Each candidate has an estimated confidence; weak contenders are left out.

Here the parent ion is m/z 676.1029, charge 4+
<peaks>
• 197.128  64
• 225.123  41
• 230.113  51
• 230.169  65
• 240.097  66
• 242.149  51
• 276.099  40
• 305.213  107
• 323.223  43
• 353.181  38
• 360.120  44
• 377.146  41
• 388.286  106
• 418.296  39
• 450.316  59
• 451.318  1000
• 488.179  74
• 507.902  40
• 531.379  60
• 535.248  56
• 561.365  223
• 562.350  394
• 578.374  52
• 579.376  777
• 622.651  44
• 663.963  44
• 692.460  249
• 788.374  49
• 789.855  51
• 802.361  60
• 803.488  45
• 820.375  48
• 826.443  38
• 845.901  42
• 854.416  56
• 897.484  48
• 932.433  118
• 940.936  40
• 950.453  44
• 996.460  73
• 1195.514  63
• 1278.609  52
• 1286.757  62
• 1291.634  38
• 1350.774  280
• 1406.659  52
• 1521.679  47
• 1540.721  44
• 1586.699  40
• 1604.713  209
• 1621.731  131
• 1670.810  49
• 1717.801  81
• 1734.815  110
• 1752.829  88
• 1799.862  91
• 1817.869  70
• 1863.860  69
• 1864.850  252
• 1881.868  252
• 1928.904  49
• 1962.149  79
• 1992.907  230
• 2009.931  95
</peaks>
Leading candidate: QTM[Oxidation]QVDEHARPQTTLEQLQK[TMTpro] (probable, 90%)
Modified residues: oxidation on M3 and a TMTpro tag on K20 | Mass error: -0.0 ppm | Matched intensity: 67% | Bond coverage: 8 of 19 | Protein: 3-ketoacyl-CoA thiolase, mitochondrial (Acaa2, Q8BWT1) | Taxon: Mus musculus | Measured neutral mass: 2700.382 Da | Order not fixed by the main ion series: Q1-T2, Q4-T14
Explained peaks:
- 230.113: b2
- 242.149: internal QL
- 276.099: internal M[Oxidation]Q
- 305.213: intact tag
- 360.120: b3-NH3
- 377.146: b3
- 451.318: y1
- 488.179: b4-NH3
- 561.365: y2-H2O
- 562.350: y2-NH3
- 579.376: y2
- 692.460: y3
- 803.488: y4-NH3
- 820.375: b14^2
- 932.433: b16-H2O^2
- 996.460: b17-H2O^2
- 1195.514: b10-NH3
- 1521.679: b13-NH3
- 1621.731: b14-H2O
- 1734.815: b15-H2O
- 1752.829: b15
- 1817.869: b16-CH4SO
- 1863.860: b16-H2O
- 1864.850: b16-NH3
- 1881.868: b16
- 1992.907: b17-NH3
- 2009.931: b17

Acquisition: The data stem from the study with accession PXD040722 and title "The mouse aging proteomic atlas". Sampled organism(s): Mus musculus. Sample details: strain: C57BL/6J; genotype: wild type; mixed in run: ages 6, 15, 24 and 30 months. The digestion used trypsin. Mass spectrometer: Orbitrap Fusion Lumos.